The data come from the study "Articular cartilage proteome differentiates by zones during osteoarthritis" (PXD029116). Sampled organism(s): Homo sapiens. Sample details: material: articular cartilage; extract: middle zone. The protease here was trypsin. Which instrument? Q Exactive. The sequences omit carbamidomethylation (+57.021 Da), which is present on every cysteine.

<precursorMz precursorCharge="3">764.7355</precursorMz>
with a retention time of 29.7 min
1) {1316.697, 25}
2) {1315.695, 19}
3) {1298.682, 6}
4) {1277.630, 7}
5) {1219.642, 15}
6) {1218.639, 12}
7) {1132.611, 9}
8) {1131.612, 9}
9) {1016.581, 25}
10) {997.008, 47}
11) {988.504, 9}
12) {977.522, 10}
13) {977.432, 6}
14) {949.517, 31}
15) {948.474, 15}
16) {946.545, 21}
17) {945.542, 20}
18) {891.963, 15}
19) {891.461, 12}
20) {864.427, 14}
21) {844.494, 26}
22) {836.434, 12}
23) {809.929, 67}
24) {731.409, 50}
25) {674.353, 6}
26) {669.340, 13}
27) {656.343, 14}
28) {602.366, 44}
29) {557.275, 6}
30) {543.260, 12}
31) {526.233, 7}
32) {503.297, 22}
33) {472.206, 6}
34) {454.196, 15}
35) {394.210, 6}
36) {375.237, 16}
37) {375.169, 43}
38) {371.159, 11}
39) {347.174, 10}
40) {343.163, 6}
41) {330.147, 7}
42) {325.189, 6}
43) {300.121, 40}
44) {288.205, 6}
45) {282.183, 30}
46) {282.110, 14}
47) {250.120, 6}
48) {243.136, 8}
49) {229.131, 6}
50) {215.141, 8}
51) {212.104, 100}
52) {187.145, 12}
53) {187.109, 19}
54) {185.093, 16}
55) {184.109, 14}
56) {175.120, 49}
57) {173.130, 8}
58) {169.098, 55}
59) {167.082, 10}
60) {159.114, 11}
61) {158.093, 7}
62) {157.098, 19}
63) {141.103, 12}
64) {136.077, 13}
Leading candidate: no confident match
Measured neutral mass: 2291.185 Da